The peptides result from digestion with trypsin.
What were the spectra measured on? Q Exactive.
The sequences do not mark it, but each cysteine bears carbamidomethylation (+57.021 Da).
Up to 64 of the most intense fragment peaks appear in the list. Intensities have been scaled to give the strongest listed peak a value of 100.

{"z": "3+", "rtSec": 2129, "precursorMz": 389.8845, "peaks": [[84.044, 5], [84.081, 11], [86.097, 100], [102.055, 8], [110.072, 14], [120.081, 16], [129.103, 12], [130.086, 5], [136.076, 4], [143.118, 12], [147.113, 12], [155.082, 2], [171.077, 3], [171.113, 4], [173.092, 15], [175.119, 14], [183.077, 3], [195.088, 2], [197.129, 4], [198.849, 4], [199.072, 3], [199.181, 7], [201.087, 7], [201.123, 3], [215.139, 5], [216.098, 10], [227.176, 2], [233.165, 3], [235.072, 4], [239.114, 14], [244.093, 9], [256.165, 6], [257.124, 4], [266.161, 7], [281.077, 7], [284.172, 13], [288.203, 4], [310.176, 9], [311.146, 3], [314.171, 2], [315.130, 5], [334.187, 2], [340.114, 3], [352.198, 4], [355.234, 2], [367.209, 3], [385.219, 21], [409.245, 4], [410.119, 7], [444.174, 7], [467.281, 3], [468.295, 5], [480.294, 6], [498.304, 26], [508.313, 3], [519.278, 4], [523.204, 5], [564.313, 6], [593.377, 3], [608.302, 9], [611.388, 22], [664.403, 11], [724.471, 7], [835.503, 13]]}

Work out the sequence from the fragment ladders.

The precursor, m/z 389.8845 with charge state 3+, has neutral mass 1166.632 Da.

We read the y series from the C-terminus, starting from water plus a proton (19.018):
y1 147.113: +128.095 = K
y2 284.172: +137.059 = H
y3 385.219: +101.047 = T
y4 498.304: +113.085 = L/I
y5 611.388: +113.084 = L/I
y6 724.471: +113.083 = L/I
Interval from the last y ion to the full peptide (MH+): 443.17 = a gap (residues unknown)

With a proton (1.007) as the starting point, the b ladder from the N-terminus reads:
b2 244.093: +243.086 = possibly D + Q, or E + N, or G + W
b3 315.130: +71.037 = A
b4 444.174: +129.044 = E

These steps get as far as [gap 243.086]AELLLTHK, leaving the gaps open. Leu and Ile weigh the same, so both are written L.

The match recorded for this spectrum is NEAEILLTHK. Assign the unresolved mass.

- NE: calculated 243.086, observed 243.086
Whole peptide: calculated 1166.630 Da, measured 1166.632.

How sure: 99%
Interpreted peaks: imm. E-H2O 84.044 | imm. K-NH3 84.081 | imm. L/I 86.097 | imm. E 102.055 | imm. H 110.072 | y1-H2O 129.103 | y1-NH3 130.086 | y1 147.113 | int. EA-CO 173.092 | int. EA-H2O 183.077 | int. LT-H2O 197.129 | int. IL-CO 199.181 | int. EA 201.087 | int. LT 215.139 | a2 216.098 | int. IL 227.176 | int. TH 239.114 | b2 244.093 | y2-H2O 266.161 | y2 284.172 | int. AEI 314.171 | b3 315.130 | int. LTH-H2O 334.187 | int. LTH 352.198 | y3-H2O 367.209 | y3 385.219 | b4 444.174 | y4-H2O 480.294 | y4 498.304 | y5-H2O 593.377 | y5 611.388 | y6 724.471 | y7-H2O 835.503